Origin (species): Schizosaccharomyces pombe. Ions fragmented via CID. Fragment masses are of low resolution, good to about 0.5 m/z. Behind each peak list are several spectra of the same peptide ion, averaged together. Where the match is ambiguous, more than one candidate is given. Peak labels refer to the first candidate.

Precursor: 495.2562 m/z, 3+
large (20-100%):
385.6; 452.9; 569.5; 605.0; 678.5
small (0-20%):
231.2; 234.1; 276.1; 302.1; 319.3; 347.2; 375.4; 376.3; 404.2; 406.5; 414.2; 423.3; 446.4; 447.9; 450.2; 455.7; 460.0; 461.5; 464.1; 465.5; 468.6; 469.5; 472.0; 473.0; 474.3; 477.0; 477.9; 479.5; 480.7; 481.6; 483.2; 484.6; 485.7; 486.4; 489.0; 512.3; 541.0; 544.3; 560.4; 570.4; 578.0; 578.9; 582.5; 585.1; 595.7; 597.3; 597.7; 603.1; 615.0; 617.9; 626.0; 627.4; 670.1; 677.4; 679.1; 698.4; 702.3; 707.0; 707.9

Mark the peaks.
y4 at 460.0; y5 +H at 597.3; y10++ at 541.0; y11++ +G at 569.5; y12++ +A at 605.0; y13++ +F at 678.5; y13+++ at 452.9; y14++ +G at 707.0; b3 +AGF at 276.1; b4 +A at 347.2; b5 +G at 404.2

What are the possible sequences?
AGFAGGIVVDHPESK
Match probability: 0.99

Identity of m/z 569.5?
m/z: 569.5 | Ion: y11++ | Description: the last 11 residues (GGIVVDHPESK), charge 2+